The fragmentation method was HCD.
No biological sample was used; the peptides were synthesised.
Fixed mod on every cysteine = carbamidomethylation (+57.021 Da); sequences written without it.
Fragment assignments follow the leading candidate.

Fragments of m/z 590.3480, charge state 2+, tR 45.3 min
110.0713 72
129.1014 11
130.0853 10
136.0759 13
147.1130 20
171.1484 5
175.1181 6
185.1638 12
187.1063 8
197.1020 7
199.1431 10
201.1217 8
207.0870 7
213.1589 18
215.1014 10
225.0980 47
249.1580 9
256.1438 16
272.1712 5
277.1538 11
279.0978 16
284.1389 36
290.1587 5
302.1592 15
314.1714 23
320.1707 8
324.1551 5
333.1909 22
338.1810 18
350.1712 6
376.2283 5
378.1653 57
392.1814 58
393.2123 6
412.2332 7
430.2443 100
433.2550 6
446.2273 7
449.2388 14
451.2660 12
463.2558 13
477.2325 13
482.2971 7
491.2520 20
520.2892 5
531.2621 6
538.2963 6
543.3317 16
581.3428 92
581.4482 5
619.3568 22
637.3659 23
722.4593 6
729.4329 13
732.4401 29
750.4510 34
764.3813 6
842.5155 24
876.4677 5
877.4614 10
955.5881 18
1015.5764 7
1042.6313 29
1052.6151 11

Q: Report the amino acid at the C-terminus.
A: Lysine (K)

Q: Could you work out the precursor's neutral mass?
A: (m/z − 1.00728) × 2 = 1178.681 Da.

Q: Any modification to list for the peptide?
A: No, none to report.

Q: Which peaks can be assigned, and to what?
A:
| m/z | ion |
|---|---|
| 147.1130 | y(1) |
| 333.1909 | y(2) |
| 430.2443 | y(3) |
| 543.3317 | y(4) |
| 729.4329 | y(6) |
| 842.5155 | y(7) |
| 955.5881 | y(8) |
| 1042.6313 | y(9) |
| 225.0980 | b(2) |
| 338.1810 | b(3) |
| 451.2660 | b(4) |
| 538.2963 | b(5) |
| 637.3659 | b(6) |
| 750.4510 | b(7) |
| 129.1014 | y(1)-18 |
| 130.0853 | y(1)-17 |
| 412.2332 | y(3)-18 |
| 207.0870 | b(2)-18 |
| 320.1707 | b(3)-18 |
| 433.2550 | b(4)-18 |
| 520.2892 | b(5)-18 |
| 619.3568 | b(6)-18 |
| 732.4401 | b(7)-18 |
| 1015.5764 | b(9)-18 |
| 197.1020 | a(2) |
| 722.4593 | a(7) |
| 581.3428 | precursor-18^2 |
| 185.1638 | internal-VL-28 |
| 187.1063 | internal-SV |
| 201.1217 | internal-SI |
| 213.1589 | internal-VL |
| 256.1438 | internal-PW-28 |
| 284.1389 | internal-PW |
| 110.0713 | H immonium |

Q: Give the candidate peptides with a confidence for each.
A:
  HSIISVLPWK	99%